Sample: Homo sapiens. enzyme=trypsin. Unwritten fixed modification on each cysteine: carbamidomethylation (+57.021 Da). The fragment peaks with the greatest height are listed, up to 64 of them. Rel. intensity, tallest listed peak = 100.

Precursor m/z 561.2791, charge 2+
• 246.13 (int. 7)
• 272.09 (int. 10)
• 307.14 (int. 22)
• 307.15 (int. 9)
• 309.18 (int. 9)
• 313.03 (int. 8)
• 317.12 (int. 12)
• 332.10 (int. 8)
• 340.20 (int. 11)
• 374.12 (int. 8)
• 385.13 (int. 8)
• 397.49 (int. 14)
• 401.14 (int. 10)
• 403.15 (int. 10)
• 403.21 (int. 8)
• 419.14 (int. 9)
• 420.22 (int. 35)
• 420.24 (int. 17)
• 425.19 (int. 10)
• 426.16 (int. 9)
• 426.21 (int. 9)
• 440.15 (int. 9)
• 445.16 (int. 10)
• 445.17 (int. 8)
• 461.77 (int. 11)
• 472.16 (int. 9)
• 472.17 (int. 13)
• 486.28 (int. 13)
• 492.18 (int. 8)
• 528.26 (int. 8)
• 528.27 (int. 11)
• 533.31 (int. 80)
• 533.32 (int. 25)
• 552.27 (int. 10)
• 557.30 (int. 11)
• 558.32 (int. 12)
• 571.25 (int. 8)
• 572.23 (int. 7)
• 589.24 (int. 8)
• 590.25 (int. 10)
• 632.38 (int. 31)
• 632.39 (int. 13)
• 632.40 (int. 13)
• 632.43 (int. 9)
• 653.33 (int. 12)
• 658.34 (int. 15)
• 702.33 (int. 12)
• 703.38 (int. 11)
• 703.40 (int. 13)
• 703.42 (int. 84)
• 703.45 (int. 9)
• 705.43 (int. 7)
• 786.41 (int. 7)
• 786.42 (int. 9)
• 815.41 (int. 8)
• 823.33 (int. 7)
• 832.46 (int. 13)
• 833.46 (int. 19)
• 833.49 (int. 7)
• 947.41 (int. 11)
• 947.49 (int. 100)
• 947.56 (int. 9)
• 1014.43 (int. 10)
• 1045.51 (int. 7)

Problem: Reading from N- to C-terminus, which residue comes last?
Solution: Lysine, K.

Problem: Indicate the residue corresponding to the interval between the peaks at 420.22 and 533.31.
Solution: The spacing comes out at 113.09. That corresponds to leucine or isoleucine (L/I), residue mass 113.08.

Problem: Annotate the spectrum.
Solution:
307.14 → y2 +CK
420.22 → y3 +L
533.31 → y4 +I
632.38 → y5 +V
703.42 → y6 +A
832.46 → y7 +E
947.49 → y8 +D
419.14 → b4
589.24 → b6 +AV
702.33 → b7 +I
815.41 → b8 +L
272.09 → b3-H2O
401.14 → b4-H2O
472.17 → b5-H2O
552.27 → prec-H2O++

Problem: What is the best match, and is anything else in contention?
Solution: SSDEAVILCK (99%)

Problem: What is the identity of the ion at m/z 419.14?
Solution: m/z 419.14 is labelled b4, which refers to the first 4 residues (SSDE), charge 1+.

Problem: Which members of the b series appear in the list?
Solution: b4, b6, b7 and b8.